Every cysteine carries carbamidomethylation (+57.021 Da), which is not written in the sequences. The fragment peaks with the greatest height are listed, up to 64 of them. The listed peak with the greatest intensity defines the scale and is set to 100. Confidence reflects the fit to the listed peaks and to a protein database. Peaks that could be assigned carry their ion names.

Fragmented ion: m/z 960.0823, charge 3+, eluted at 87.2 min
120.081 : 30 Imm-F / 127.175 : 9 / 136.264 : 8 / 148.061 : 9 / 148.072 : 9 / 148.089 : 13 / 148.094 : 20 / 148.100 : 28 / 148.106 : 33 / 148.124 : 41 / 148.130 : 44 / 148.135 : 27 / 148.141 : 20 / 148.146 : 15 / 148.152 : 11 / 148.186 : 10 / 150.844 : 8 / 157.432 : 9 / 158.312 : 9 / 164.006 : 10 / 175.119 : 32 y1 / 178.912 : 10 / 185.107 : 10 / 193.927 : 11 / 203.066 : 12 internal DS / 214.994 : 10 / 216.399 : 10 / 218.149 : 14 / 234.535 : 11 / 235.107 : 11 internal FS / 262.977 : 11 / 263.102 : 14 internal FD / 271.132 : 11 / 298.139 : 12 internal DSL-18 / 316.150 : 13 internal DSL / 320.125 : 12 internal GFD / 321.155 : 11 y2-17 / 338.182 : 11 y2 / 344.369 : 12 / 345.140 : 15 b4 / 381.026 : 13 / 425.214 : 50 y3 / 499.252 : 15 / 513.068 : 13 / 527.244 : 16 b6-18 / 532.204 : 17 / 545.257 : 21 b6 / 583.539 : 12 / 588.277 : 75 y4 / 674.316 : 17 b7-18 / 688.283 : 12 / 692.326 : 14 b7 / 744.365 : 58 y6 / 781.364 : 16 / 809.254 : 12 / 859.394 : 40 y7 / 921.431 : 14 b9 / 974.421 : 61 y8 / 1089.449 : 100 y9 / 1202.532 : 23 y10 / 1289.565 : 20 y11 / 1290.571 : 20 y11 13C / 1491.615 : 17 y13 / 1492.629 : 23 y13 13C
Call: AGTDSLFQTGFDFSDSLDDDGVYSYR [confident]
Modified residues: none; Theoretical neutral mass: 2877.2253 Da; Mass error: -0.1 ppm; Share of listed intensity explained: 57%; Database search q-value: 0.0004; Taxon: Escherichia coli; Stretches of unproven order: A1-D4, S5-L6, Q8-T9, G10-F13, S14-D15, G21-V22

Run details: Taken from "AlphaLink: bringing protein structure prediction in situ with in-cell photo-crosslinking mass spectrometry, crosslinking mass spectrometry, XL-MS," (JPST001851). The sample under study is from Escherichia coli. Escherichia coli K12 cells were grown with the photo-reactive amino acid photo-leucine and UV crosslinked in vivo; the membrane fraction was digested and crosslinked peptides enriched by strong cation exchange and size-exclusion chromatography. The crosslinks serve as distance restraints for AlphaLink, a modified AlphaFold2 that integrates experimental contacts into structure prediction. Sample details: run type: fraction series; strain: K12; material: cells; treatment: photo-leucine labelling and in-cell UV crosslinking; dose: 0.75 mM photo-leucine; time: 22 h growth; medium: M9 minimal medium with 0.2% glucose; extract: membrane fraction, crosslinked peptides enriched by SCX and SEC; fraction: SCX20_SEC10. Digestion of the proteins employed trypsin. Acquisition instrument: Orbitrap Fusion Lumos.